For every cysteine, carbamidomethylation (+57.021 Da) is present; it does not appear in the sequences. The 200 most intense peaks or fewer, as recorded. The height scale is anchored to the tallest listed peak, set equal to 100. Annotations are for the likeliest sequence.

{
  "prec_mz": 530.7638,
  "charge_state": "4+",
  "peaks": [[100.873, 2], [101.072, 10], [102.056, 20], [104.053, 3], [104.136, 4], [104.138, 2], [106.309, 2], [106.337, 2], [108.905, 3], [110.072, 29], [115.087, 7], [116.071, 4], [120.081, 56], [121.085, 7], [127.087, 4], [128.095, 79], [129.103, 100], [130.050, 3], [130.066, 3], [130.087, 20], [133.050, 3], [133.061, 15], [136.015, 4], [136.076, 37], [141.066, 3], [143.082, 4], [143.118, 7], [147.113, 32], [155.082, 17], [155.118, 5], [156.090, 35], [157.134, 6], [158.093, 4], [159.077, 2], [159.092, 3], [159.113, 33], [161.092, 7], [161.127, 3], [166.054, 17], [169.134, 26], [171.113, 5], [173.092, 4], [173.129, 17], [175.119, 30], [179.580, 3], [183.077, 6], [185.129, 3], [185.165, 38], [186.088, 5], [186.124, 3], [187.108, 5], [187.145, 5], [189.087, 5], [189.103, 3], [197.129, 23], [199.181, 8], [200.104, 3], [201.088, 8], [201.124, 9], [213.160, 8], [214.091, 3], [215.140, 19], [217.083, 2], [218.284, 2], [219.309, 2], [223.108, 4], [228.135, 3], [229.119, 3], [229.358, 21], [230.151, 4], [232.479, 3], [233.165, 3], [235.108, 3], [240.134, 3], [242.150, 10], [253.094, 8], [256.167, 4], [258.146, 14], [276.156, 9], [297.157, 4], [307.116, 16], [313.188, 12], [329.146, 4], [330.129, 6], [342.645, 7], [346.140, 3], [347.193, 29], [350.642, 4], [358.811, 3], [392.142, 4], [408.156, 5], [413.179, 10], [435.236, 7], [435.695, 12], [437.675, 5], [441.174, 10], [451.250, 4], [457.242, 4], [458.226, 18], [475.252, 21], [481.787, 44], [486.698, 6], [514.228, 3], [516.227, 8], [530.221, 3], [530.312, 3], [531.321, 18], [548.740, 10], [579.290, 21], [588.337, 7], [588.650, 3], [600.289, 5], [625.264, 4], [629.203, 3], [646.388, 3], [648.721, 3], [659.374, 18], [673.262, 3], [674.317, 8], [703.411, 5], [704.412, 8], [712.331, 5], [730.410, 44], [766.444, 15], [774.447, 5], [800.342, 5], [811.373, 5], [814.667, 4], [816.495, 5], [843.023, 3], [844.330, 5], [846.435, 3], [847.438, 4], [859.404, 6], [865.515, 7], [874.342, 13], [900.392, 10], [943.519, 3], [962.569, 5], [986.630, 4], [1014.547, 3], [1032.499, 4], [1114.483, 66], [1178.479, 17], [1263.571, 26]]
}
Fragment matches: immonium Q at 101.07 | immonium E at 102.06 | immonium M at 104.05 | immonium H at 110.07 | y1-18 at 129.10 | y1-17 at 130.09 | immonium Y at 136.08 | y1 at 147.11 | a2 at 161.09 | b2 at 189.09 | int. VAA at 242.15 | int. AAI at 256.17 | y2-18 at 258.15 | y2 at 276.16 | int. AIQ at 313.19 | int. QAE at 329.15 | y3 at 347.19 | a4 at 413.18 | b4 at 441.17 | y4-18 at 457.24 | y4-17 at 458.23 | y4 at 475.25 | b9(2+) at 516.23 | y5 at 588.34 | y6 at 659.37 | y7 at 730.41 | b7-18 at 811.37 | b10-64 at 1114.48 | b10 at 1178.48
Potential peptides: {"STDHPKYSDM[+15.9949]IVAAIQAEK": 0.99}
Modifications: oxidation on M10
Calculated mass: 2119.0256 Da
Error: +0.2 ppm
Explained intensity: 36%
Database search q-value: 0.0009
Measured neutral mass: 2119.026 Da
Order taken from the database: S1-T2, D3-H4, P5-D9, I11-V12

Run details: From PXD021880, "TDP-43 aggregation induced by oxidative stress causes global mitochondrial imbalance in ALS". Source species: Mus musculus. The enzyme used for digestion was trypsin. For these measurements the instrument was Q Exactive HF. Fragment peaks have been charge-reduced to 1+ wherever their charge could be determined.